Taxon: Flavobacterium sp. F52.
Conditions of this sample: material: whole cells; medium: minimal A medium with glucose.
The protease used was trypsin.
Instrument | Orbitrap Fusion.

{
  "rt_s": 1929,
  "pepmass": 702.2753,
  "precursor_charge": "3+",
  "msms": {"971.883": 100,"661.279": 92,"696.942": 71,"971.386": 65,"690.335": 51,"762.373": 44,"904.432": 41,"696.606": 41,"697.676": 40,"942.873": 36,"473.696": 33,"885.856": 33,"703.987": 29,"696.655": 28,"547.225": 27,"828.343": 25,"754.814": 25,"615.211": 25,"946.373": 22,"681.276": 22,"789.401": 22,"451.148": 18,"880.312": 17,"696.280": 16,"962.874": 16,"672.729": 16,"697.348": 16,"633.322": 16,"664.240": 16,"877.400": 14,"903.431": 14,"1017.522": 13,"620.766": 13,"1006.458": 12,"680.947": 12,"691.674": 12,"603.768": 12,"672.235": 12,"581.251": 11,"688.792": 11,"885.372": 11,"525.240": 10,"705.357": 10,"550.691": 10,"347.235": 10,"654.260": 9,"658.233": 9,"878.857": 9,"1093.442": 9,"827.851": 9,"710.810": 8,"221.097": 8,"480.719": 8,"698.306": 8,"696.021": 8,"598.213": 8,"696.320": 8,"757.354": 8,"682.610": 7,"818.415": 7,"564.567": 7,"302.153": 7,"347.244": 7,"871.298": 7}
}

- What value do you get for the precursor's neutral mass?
  The calculation (m/z − 1.00728) × 3 returns 2103.804 Da.

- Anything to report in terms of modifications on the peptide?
  Yes, oxidation on M9.

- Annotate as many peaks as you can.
  347.235 is y3; 451.148 is b4; 550.691 is b9 2+; 598.213 is b5; 615.211 is b10 2+; 672.235 is b11 2+; 680.947 is p-CH4SO 3+; 681.276 is p-CH4SO 3+ isotope; 688.792 is y12 2+; 696.280 is p-H2O 3+; 696.606 is p-NH3 3+; 696.942 is p-NH3 3+ isotope; 705.357 is y6; 762.373 is y7; 827.851 is y14 2+; 871.298 is b15-NH3 2+; 885.372 is y15 2+; 942.873 is y16 2+; 962.874 is y17-NH3 2+; 971.386 is y17 2+; 971.883 is y17 2+ isotope

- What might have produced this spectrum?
  YGDDFMHSM[Oxidation]ENGGWDLSK (0.85)

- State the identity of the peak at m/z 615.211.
  That peak, m/z 615.211, is b10 2+: the first 10 residues (YGDDFMHSME), charge 2+.